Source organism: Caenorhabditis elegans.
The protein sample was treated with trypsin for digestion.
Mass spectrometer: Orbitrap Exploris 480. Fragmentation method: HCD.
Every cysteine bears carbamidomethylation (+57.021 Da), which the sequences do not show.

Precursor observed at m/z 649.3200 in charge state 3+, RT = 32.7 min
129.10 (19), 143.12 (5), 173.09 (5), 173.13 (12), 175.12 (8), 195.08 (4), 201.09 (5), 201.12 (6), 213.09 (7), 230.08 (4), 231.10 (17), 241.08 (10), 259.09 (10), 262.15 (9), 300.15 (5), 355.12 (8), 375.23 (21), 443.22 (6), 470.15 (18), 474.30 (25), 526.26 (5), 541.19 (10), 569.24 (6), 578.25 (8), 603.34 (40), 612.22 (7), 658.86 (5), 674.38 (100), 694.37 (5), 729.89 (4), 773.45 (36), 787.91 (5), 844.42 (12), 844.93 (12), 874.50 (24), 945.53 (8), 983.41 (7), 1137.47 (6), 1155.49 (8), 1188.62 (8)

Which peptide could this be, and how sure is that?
{"EENDAAKDQATVAEVISR": "99%"}

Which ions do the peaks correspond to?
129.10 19 ?
143.12 5 ?
173.09 5 int(AT)
173.13 12 int(TV-CO)
175.12 8 y1
195.08 4 ?
201.09 5 int(AE)
201.12 6 int(TV)
213.09 7 ?
230.08 4 int(ND)
231.10 17 a2
241.08 10 b2-H2O
259.09 10 b2
262.15 9 y2
300.15 5 int(VAE)
355.12 8 b3-H2O
375.23 21 y3
443.22 6 int(AKDQ)
470.15 18 b4-H2O
474.30 25 y4
526.26 5 ?
541.19 10 b5-H2O
569.24 6 ?
578.25 8 b11-H2O 2+
603.34 40 y5
612.22 7 b6-H2O
658.86 5 y12 2+
674.38 100 y6
694.37 5 y13 2+
729.89 4 y14 2+
773.45 36 y7
787.91 5 ?
844.42 12 ?
844.93 12 ?
874.50 24 y8
945.53 8 y9
983.41 7 b9-H2O
1137.47 6 ?
1155.49 8 b11-H2O
1188.62 8 y11